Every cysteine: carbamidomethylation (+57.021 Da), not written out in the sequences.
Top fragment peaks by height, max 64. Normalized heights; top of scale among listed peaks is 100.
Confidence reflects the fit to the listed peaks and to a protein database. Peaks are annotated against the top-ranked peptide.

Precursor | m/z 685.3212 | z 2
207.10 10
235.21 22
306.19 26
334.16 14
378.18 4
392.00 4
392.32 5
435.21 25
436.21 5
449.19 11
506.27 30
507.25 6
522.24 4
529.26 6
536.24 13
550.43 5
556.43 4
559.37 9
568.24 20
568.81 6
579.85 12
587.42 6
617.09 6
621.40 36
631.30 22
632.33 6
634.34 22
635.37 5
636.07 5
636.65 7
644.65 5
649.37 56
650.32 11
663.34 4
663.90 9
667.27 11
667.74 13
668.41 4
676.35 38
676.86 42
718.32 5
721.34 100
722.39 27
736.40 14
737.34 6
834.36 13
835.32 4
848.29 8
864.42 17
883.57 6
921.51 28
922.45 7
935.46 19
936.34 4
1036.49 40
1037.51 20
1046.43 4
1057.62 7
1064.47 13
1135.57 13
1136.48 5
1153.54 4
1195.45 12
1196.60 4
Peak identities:
435.21	y3
506.27	y4
634.34	y5
721.34	y6
834.36	y7
921.51	y8
1036.49	y9
1135.57	y10
568.24	y10++
235.21	b2
334.16	b3
449.19	b4
536.24	b5
649.37	b6
736.40	b7
864.42	b8
935.46	b9
1064.47	b10
1195.45	b11
559.37	y10-H2O++
631.30	b6-H2O
718.32	b7-H2O
1046.43	b10-H2O
207.10	a2
306.19	y2 or a3
676.35	prec-H2O++
436.21	y3 isotope
507.25	y4 isotope
635.37	y5 isotope
650.32	b6 isotope
722.39	y6 isotope
737.34	b7 isotope
835.32	y7 isotope
922.45	y8 isotope
936.34	b9 isotope
1037.51	y9 isotope
1136.48	y10 isotope
1196.60	b11 isotope
Likeliest peptide: AYVDSLSQAEMR [99%]
Elemental formula: C57H92N16O21S
Theoretical neutral mass: 1368.6344 Da
Precursor error: -4.8 ppm
Explained intensity: 75%
Backbone bonds with an ion: 10 of 11
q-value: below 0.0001
Protein match: glutamine--tRNA ligase (AB1Y20_022378, A0AB34JJC6)
Protein positions: 230-241
Taxon: Prymnesium parvum
Neutral mass: 1368.628 Da
Order not fixed by the main ion series: A1-Y2

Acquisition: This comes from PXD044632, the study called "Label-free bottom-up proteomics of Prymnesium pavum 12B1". The sample under study is from Prymnesium parvum. Experimental condition: strain: 12B1; material: lyophilized cell pellet; extract: tryptic peptides (urea/SDS lysate). Protein digestion was performed with trypsin. Fragmentation was carried out by CID, with Orbitrap Fusion as the instrument. Fragments were measured at unit resolution, so match them within 0.5 m/z.